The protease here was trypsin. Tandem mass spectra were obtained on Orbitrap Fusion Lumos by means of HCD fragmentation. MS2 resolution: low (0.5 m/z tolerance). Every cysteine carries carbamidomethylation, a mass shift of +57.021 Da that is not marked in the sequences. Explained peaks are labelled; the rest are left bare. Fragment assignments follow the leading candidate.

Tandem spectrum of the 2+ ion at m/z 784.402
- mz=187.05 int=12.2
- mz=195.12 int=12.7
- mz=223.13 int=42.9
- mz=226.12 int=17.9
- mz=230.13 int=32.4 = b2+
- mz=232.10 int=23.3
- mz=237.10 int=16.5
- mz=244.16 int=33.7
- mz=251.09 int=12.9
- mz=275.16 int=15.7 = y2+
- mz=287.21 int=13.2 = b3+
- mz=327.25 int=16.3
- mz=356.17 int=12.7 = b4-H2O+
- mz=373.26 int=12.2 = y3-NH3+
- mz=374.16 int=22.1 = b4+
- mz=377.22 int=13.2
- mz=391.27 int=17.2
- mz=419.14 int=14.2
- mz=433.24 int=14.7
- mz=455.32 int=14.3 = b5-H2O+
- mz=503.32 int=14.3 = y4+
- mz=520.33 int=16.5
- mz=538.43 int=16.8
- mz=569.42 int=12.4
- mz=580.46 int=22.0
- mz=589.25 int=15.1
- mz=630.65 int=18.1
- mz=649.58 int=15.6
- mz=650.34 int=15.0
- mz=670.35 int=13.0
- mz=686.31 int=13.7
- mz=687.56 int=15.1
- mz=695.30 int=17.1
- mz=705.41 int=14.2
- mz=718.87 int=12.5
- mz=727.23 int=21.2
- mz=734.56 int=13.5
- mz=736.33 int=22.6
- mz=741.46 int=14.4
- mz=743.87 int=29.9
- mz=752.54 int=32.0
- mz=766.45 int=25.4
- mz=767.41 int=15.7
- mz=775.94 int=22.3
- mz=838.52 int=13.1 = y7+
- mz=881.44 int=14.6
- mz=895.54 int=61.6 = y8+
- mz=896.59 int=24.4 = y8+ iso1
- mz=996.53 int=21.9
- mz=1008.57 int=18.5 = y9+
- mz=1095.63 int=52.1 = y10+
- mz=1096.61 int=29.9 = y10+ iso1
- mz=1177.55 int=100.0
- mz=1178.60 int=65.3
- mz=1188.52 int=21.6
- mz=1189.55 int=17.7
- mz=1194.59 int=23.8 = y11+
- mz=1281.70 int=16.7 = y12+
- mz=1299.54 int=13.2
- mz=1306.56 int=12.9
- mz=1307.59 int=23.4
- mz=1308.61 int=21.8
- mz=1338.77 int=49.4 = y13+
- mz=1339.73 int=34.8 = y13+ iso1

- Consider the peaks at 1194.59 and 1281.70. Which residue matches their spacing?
  Peak-to-peak difference 87.11; matches serine (S), residue mass 87.03.

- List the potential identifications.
  TQGSVSIGGYDLDKK - 99%

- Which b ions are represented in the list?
  b2, b3 and b4.